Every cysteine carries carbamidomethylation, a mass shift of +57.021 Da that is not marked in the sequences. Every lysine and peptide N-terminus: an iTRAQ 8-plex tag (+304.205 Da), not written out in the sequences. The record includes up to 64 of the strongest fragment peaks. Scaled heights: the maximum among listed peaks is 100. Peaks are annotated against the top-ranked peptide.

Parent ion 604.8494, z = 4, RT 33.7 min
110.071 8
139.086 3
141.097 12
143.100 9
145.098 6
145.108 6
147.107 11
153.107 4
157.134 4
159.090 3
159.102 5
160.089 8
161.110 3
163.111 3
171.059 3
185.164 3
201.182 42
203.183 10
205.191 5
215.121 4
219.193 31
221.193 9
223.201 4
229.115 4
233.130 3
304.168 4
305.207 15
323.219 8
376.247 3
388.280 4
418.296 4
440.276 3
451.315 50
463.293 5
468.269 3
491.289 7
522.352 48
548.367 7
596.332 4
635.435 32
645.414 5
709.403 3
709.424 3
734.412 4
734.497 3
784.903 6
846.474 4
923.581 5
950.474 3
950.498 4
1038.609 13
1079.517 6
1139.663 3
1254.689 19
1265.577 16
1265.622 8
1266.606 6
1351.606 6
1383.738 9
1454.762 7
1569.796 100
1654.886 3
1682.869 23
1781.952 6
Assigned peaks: {"y1 +K": 451.315, "y2 +A": 522.352, "y3 +L": 635.435, "y4 +V": 734.497, "b1 +W": 491.289, "b2 +K": 923.581, "b3 +D": 1038.609, "b4 +T": 1139.663, "b5 +D": 1254.689, "b6 +E": 1383.738, "b7 +A": 1454.762, "b8 +D": 1569.796, "b9 +L": 1682.869, "b10 +V": 1781.952, "a1": 463.293, "a9": 1654.886, "int. DL": 229.115, "imm W": 159.090}
Putative IDs:
* WKDTDEADLVLAK | high, 99%
Modified residues: only the fixed ones | Precursor error: -3.8 ppm | Share of listed intensity explained: 51% | Backbone bonds with an ion: 12 of 12 | Measured neutral mass: 2415.368 Da | Order taken from the database: none

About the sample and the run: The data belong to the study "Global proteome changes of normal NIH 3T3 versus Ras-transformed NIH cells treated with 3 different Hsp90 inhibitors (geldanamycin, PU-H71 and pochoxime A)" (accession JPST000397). Biological source: Mus musculus. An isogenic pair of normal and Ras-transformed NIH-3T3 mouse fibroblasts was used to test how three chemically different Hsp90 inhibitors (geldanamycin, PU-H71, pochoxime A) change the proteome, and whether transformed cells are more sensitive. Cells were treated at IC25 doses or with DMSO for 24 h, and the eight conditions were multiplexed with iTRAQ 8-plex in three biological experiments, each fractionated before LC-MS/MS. Experimental condition: material: cultured fibroblast cells; time: 24 h treatment; medium: DMEM with 10% fetal bovine serum; mixed in run: normal NIH-3T3 and Ras-transformed NIH-3T3 cells treated with vehicle (DMSO), geldanamycin, PU-H71 or pochoxime A. Proteolysis was carried out with trypsin. Recorded on TripleTOF 5600.